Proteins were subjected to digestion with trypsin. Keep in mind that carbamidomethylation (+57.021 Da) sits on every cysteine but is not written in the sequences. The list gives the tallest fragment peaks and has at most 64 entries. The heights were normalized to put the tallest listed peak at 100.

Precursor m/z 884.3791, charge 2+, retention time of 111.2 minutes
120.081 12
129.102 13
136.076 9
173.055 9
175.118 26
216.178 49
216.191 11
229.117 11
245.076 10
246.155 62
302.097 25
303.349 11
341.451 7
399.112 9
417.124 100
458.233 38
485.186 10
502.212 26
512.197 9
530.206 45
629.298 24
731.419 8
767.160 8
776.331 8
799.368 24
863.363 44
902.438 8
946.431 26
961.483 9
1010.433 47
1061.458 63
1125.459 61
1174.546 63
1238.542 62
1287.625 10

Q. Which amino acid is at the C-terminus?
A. Arginine, i.e. R.

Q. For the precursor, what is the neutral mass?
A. 1766.744 Da, from (m/z − 1.00728) × 2.

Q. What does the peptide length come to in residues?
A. It contains 16 residues.

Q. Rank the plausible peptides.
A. {"DGEDIIDFSM(ox)GNPDAR": "99%"}

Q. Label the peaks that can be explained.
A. 175.118 = y1 +R; 246.155 = y2 +A; 458.233 = y4 +PD; 629.298 = y6 +GN; 776.331 = y7 +M(ox); 863.363 = y8 +S; 1010.433 = y9 +F; 1125.459 = y10 +D; 1238.542 = y11 +I; 173.055 = b2 +DG; 302.097 = b3 +E; 417.124 = b4 +D; 530.206 = b5 +I; 799.368 = y8-CH4SO; 946.431 = y9-CH4SO; 1061.458 = y10-CH4SO; 1174.546 = y11-CH4SO; 1287.625 = y12-CH4SO; 399.112 = b4-H2O; 512.197 = b5-H2O; 502.212 = a5; 229.117 = internal DI; 245.076 = internal ED; 120.081 = imm F

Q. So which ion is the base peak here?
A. Ion: b4. m/z: 417.124. Corresponds to the first 4 residues (DGED), charge 1+.